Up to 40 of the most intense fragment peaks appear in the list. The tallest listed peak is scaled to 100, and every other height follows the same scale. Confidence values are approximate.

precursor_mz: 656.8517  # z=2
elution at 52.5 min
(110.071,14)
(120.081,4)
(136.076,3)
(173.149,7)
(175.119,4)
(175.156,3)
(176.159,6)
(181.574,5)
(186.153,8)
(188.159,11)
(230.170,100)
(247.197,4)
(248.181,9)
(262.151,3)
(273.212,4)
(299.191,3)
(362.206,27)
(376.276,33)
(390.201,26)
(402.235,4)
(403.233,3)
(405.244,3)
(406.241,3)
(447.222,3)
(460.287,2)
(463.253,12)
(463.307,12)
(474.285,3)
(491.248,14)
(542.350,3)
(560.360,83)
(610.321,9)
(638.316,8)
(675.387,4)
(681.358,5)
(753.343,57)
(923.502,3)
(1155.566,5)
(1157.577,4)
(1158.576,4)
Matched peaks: y1 at 376.276; y2 at 463.307; y3 at 560.360; y4 at 675.387; y6 at 923.502; b1 at 390.201; b2 at 491.248; b3 at 638.316; b4 at 753.343; y3-18 at 542.350; a1 at 362.206; a2 at 463.253; a3 at 610.321; Imm-F at 120.081; tag ion at 230.170
Likeliest peptide: (+229.16)-C(+57.02)TFDPSK(+229.16) [very high, 99%]
Formula: C52[13C]8H95N11[15N]2O17S | Monoisotopic mass: 1311.6899 Da | Share of listed intensity explained: 76% | Backbone bonds with an ion: 6 of 6 | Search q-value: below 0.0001

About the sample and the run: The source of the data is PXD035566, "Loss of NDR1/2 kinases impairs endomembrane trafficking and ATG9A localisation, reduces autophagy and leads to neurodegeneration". Derived from Mus musculus. Conditions of this sample: strain: C57BL/6J background; material: hippocampus; time: postnatal day 20; extract: total proteome (phospho-enrichment flow-through), high-pH reversed-phase fraction; tmt mix: 5 control and 5 Ndr1/2 double knockout hippocampi; fraction: high-pH fraction 4. Proteins were digested with trypsin. The instrument in this experiment was Orbitrap Eclipse; ions were fragmented by HCD.